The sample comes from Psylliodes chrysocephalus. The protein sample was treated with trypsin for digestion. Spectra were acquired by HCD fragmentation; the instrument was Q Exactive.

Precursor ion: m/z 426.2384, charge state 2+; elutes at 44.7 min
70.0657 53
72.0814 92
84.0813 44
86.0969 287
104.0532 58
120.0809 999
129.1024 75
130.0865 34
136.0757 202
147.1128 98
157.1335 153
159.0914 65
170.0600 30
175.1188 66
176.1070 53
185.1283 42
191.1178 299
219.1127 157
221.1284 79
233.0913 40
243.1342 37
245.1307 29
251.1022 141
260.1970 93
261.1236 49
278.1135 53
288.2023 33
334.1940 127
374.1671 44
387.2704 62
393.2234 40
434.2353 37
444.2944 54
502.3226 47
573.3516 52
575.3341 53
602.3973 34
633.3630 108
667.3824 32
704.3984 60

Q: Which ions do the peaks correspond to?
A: 84.0813 imm. K-NH3; 86.0969 imm. L/I; 104.0532 imm. M; 120.0809 imm. F; 129.1024 y1-H2O; 130.0865 y1-NH3; 147.1128 y1; 191.1178 a2; 219.1127 b2; 243.1342 int LE; 245.1307 int ML; 260.1970 y2; 502.3226 y4; 633.3630 y5; 704.3984 y6

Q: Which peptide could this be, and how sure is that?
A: FAMLELK
Posterior probability: 99%

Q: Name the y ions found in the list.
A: y1, y2, y4, y5 and y6.

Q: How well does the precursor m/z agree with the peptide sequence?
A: m/z (calc) = 426.2384; error = 0.0 ppm.

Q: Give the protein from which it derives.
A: Cytochrome P450 (PSYICH_LOCUS9428, A0A9P0D1P5), residues 443 to 449; the same sequence is also encoded elsewhere (other genes: 1).